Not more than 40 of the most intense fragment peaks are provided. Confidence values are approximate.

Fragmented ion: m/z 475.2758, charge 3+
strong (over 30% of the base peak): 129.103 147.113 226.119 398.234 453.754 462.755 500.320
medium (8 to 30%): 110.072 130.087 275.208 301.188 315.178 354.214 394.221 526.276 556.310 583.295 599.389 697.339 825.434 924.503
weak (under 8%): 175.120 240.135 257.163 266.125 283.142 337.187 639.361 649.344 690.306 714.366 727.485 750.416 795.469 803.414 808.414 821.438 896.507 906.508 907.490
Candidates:
- RSAPGGGNKVPQKK 99%
Modifications: none
Molecular formula: C60H106N22O18
Calculated mass: 1422.8055 Da
Matched intensity: 79%
Bond coverage: 8 of 13
Protein: Nucleophosmin (Npm1, Q61937)
Location: 142-155
Annotated peaks: 129.103 y1-H2O, 130.087 y1-NH3, 147.113 y1, 226.119 internal-PQ, 257.163 internal-QK, 275.208 y2, 283.142 internal-APGG, 315.178 b3, 354.214 internal-PQK, 394.221 b4-H2O, 453.754 b10-H2O 2+, 462.755 b10 2+, 500.320 y4, 526.276 b6, 583.295 b7, 599.389 y5, 639.361 b13 2+, 697.339 b8, 727.485 y6, 808.414 b9-NH3, 825.434 b9, 896.507 a10, 924.503 b10

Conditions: Species: Mus musculus. Nuclear extracts from 50 million cells, sonication and Benzonase digestion, overnight GFP-trap magnetic agarose immunoprecipitation, five washes. Sample conditions: material: nuclear extract; extract: GFP-trap immunoprecipitate. Enzymatic digestion was performed using trypsin. The instrument in this experiment was Q Exactive HF-X; ions were fragmented by HCD.